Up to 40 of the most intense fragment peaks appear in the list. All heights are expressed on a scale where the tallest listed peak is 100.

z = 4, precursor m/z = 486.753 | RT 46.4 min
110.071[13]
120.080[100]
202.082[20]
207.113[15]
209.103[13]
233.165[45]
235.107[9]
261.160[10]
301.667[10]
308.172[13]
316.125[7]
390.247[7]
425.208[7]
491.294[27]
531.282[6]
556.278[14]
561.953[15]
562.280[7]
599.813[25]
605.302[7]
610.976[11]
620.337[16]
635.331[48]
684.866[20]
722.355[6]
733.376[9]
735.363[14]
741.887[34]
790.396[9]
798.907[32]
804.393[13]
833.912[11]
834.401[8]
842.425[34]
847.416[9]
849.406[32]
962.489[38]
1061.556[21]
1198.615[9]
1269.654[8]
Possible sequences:
* IFSNNVAHVLNDETSRK: very strong, 99%
Chemical formula: C83H134N26O28 | Intensity explained: 91% | Backbone bonds with an ion: 14 of 16 | Neutral mass: 1942.983 Da | Order not shown by the fragments: S15-K17
Peak assignments: y3 390.25, y4 491.29, y5 620.34, y6 735.36, y7 849.41, y7²⁺ 425.21, y8 962.49, y9 1061.56, y9²⁺ 531.28, y10 1198.62, y10²⁺ 599.81, y11 1269.65, y11²⁺ 635.33, y12²⁺ 684.87, y13²⁺ 741.89, y14²⁺ 798.91, y15²⁺ 842.43, y15³⁺ 561.95, y16³⁺ 610.98, b2 261.16, y5-H2O²⁺ 301.67, y13-NH3²⁺ 733.38, y14-NH3²⁺ 790.40, y15-NH3²⁺ 833.91, a2 233.17, SN internal 202.08, FS-CO internal 207.11, AH internal 209.10, FS internal 235.11, VAH internal 308.17, SNN internal 316.13, immonium H 110.07, immonium F 120.08

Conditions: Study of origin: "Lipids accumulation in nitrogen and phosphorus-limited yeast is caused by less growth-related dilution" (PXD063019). The study's record names Yarrowia lipolytica and Rhodotorula toruloides. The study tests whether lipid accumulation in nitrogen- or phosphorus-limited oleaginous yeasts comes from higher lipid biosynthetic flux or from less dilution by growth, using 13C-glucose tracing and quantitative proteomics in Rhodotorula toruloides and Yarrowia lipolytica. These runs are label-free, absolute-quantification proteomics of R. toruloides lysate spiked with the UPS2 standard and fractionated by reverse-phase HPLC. Recorded for this sample: strain: IFO0880; material: cells; method: label-free data-dependent acquisition, Orbitrap Fusion Lumos. Cleaved with trypsin. Fragmentation technique: HCD.